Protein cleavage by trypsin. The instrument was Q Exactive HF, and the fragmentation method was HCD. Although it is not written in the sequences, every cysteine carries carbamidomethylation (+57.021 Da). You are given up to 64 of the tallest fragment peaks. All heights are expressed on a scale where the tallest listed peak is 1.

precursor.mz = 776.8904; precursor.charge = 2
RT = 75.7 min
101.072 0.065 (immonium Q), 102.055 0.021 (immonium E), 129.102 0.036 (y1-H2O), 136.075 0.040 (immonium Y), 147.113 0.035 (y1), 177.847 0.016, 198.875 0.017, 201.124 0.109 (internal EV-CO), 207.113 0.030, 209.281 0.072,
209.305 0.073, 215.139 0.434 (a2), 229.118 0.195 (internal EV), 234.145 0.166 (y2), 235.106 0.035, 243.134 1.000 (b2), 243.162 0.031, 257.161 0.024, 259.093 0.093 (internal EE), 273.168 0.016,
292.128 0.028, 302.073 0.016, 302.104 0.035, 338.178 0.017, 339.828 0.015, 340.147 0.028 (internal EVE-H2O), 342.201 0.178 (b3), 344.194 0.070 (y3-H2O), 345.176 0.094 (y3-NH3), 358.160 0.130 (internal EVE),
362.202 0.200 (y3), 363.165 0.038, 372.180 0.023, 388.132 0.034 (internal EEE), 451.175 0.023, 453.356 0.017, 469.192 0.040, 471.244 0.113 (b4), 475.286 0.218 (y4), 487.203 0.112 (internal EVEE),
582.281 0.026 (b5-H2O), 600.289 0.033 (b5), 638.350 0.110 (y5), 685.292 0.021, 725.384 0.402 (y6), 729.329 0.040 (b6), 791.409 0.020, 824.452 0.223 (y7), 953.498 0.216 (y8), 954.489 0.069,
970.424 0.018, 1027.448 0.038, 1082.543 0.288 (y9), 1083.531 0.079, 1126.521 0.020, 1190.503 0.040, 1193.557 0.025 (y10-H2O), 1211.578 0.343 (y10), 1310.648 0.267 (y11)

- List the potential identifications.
  LEVEEEVSYIQSK
Confidence: 99%
Lower-ranked matches: none

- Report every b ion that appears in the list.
  b2, b3, b4, b5 and b6.